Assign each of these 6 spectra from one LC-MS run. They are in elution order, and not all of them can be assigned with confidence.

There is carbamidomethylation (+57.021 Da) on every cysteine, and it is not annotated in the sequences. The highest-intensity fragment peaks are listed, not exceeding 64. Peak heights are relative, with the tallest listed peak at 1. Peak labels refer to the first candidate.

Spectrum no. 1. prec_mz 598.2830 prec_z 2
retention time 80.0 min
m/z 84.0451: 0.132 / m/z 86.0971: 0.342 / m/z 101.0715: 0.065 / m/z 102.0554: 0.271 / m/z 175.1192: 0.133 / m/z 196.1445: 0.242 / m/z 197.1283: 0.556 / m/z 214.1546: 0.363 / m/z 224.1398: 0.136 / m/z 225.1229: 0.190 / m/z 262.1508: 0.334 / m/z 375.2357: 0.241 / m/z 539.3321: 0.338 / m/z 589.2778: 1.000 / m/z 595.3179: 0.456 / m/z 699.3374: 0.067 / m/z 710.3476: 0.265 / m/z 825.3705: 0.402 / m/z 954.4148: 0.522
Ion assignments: 175.1192 y1+ +R, 262.1508 y2+ +S, 375.2357 y3+ +I, 595.3179 y5+ +GY, 710.3476 y6+ +D, 825.3705 y7+ +D, 954.4148 y8+ +E, 224.1398 b2-H2O+, 225.1229 b2-NH3+, 101.0715 a1+, 214.1546 a2+, 589.2778 precursor-H2O++, 84.0451 immonium E-H2O, 86.0971 immonium L/I, 102.0554 immonium E
Likeliest peptide: QLEDDGYISR
Match confidence: 0.99
Alternatives: none close
Mods: none
Elemental formula: C50H78N14O20
Calculated mass: 1194.5517 Da
Protein's organism: Pseudomonas putida
Residues the ladder does not order: Q1-L2, G6-Y7

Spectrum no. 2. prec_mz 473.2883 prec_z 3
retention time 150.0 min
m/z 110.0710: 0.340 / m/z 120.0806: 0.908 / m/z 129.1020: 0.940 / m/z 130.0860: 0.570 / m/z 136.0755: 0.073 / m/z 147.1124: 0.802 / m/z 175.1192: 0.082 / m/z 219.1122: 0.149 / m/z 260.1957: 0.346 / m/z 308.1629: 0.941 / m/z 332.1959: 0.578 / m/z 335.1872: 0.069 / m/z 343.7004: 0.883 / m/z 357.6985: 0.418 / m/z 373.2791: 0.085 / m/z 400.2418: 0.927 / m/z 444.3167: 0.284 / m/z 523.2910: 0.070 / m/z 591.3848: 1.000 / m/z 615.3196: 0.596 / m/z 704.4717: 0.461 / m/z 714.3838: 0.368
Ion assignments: 147.1124 y1+ +K, 260.1957 y2+ +L, 373.2791 y3+ +L, 444.3167 y4+ +A, 591.3848 y5+ +F, 704.4717 y6+ +I, 615.3196 b5+, 308.1629 b5++, 714.3838 b6+ +V, 357.6985 b6++, 523.2910 b9++ +IFA, 129.1020 y1-H2O+, 130.0860 y1-NH3+, 219.1122 internal FA, 332.1959 internal IFA, 120.0806 immonium F
Likeliest peptide: SRKQDVIFALLK
Match confidence: 0.99
Alternatives: none close
Mods: none
Elemental formula: C65H112N18O17
Calculated mass: 1416.8453 Da
Protein's organism: Pseudomonas putida
Residues the ladder does not order: S1-D5

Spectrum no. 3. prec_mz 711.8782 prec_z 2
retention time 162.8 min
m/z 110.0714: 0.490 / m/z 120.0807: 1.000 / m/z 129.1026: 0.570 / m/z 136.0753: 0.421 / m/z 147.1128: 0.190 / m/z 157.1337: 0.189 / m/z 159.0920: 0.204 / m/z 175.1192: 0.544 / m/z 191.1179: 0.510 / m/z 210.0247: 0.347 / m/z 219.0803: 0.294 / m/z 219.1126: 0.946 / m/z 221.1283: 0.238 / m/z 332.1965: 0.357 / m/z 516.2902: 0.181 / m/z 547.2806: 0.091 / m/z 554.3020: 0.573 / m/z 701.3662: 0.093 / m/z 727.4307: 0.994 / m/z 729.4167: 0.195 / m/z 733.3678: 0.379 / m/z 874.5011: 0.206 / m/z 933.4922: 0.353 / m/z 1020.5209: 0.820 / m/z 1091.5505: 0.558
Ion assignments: 175.1192 y1+ +R, 516.2902 y5+, 933.4922 y9+, 1020.5209 y10+ +S, 1091.5505 y11+ +A, 219.1126 b2+ +AF, 332.1965 b3+ +L, 547.2806 b6+ +ASG, 191.1179 a2+, 120.0807 immonium F
Likeliest peptide: AFLASGFNVVGNAR
Match confidence: 0.99
Alternatives: none close
Mods: none
Elemental formula: C64H99N19O18
Calculated mass: 1421.7415 Da
Protein's organism: Pseudomonas putida
Residues the ladder does not order: A1-F2, F7-V9, V10-A13

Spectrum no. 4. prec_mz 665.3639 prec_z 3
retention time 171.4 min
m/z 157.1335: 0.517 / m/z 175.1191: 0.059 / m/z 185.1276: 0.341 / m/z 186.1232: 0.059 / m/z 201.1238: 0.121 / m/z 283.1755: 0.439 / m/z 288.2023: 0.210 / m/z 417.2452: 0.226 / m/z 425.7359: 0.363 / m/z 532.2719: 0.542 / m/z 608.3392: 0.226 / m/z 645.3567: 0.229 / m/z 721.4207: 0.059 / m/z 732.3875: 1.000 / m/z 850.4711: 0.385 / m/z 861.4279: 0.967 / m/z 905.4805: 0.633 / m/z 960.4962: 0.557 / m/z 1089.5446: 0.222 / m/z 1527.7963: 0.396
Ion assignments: 175.1191 y1+ +R, 288.2023 y2+ +L, 417.2452 y3+ +E, 532.2719 y4+ +D, 645.3567 y5+ +L, 732.3875 y6+ +S, 861.4279 y7+ +E, 960.4962 y8+ +V, 1089.5446 y9+ +E, 1527.7963 y13+, 905.4805 y16++ +PGK, 185.1276 b2+ +IA, 157.1335 a2+, 186.1232 internal GK, 201.1238 internal SL, 283.1755 internal PGK, 608.3392 internal PGKPVE
Likeliest peptide: IAPGKPVEIEVESLDELR
Match confidence: 0.99
Alternatives: none close
Mods: none
Elemental formula: C88H148N22O30
Calculated mass: 1993.0732 Da
Protein's organism: Pseudomonas putida
Residues the ladder does not order: I1-A2, P3-K5, P6-I9

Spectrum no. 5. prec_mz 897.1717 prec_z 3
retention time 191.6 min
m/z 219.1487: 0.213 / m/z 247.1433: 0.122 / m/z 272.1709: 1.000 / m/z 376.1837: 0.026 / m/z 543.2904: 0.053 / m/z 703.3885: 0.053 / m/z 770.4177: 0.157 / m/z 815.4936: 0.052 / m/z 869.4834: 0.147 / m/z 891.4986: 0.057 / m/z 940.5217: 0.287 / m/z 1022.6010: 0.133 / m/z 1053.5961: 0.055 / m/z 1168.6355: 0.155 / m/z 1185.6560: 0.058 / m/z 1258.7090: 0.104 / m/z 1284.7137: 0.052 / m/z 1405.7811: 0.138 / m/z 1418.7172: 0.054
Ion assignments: 815.4936 y7+, 1258.7090 y12+, 1405.7811 y13+ +F, 703.3885 y13++, 1022.6010 b10+, 1185.6560 b11+ +Y, 1284.7137 b12+ +V, 1168.6355 b11-NH3+, 891.4986 precursor-NH3+++
Likeliest peptide: ARPLVVGDTIYVFGNSGKLEALTIR
Match confidence: 0.50
Alternatives: ARPLVVGDTIYVFGNSGKLEALTLR (prob. 0.05)
The I/L forms fit the peaks equally well.
Likely also present: FVESYDIAVNLGVDPR/2 at m/z 897.46, with 247.1433 b2+, 272.1709 y2+, 376.1837 b3+, 869.4834 y8+, 940.5217 y9+, 1053.5961 y10+, 1418.7172 y13+

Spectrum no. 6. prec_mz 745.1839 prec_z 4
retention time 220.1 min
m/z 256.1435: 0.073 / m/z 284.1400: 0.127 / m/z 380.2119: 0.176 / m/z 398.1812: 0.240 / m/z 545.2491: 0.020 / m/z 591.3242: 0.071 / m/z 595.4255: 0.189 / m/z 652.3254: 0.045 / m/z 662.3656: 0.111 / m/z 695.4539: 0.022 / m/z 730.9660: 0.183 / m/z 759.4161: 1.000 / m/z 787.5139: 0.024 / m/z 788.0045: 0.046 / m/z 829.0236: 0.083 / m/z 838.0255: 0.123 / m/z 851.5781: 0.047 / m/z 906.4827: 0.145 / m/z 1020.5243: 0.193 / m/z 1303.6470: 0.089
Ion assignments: 591.3242 y5+, 662.3656 y6+ +A, 759.4161 y7+ +P, 380.2119 y7++, 906.4827 y8+ +F, 1020.5243 y9+ +N, 1303.6470 y11+ +PW, 652.3254 y11++, 595.4255 b5+, 851.5781 b7+ +KQ, 695.4539 b13++, 730.9660 b14++ +A, 787.5139 b15++ +I, 838.0255 b16++ +T, 829.0236 b16-H2O++, 256.1435 internal PW-CO, 284.1400 internal PW, 398.1812 internal PWN, 545.2491 internal PWNF
Likeliest peptide: RLIVIKQPIGVTAAITPWNFPAAMITR
Match confidence: 0.90
Alternatives: none close
Mods: none
Elemental formula: C139H229N37O33S
Calculated mass: 2976.7099 Da
Protein's organism: Pseudomonas putida
Residues the ladder does not order: R1-I5, K6-Q7, P8-A13, P17-W18, A23-R27

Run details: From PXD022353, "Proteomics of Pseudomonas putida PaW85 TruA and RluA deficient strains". Species: Pseudomonas putida KT2440. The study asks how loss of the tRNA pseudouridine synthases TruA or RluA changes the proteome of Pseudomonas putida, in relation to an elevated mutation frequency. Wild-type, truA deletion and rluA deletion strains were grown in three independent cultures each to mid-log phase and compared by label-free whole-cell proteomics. Conditions of this sample: strain: PaW85 (KT2440 isogenic); material: whole cells; genotype: truA deletion; medium: M9 glucose + casamino acids; time: mid-log phase. Digest: trypsin. Acquired on LTQ Orbitrap XL.